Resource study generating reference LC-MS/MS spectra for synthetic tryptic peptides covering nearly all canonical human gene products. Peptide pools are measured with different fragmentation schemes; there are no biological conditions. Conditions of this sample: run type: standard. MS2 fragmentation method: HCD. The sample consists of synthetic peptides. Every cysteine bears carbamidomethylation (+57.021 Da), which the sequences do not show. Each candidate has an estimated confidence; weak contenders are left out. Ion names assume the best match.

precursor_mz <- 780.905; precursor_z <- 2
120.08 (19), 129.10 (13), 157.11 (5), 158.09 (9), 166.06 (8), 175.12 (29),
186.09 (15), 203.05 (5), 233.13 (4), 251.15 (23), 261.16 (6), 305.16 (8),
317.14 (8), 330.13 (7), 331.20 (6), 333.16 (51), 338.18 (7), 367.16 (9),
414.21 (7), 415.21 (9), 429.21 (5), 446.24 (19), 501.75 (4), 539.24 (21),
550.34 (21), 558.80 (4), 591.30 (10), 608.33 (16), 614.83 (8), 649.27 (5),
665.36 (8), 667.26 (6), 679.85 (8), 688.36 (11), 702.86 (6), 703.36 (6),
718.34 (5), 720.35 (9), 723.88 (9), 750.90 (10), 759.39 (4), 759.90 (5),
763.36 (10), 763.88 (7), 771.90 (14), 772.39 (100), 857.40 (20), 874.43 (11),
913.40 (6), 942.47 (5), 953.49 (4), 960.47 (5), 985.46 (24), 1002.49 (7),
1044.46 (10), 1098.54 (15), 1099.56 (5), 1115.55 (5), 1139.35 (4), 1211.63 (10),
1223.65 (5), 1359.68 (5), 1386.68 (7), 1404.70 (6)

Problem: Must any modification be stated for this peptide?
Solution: Modifications to report: none.

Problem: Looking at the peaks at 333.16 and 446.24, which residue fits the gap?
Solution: The residue mass of leucine or isoleucine (L/I) is 113.08, which matches the gap of 113.08.

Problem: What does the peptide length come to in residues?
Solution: 12 residues.

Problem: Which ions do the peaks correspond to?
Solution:
ion	m/z
Imm-F	120.08
y1-H2O	157.11
a2	158.09
y1	175.12
b2	186.09
int FL	261.16
a3	305.16
b3	333.16
y2	338.18
b4-NH3	429.21
b4	446.24
y7(2+)	501.75
y4-NH3	591.30
y4	608.33
y9(2+)	614.83
y10-NH3(2+)	679.85
y10(2+)	688.36
y5-NH3	720.35
y11(2+)	723.88
prec-H2O(2+)	771.90
prec-NH3(2+)	772.39
y6-NH3	857.40
y6	874.43
b8	953.49
y7-NH3	985.46
y7	1002.49
y8-NH3	1098.54
y8	1115.55
y9-NH3	1211.63
b10	1223.65
b11	1386.68

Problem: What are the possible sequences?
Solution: NAFLIQHENRYR 0.99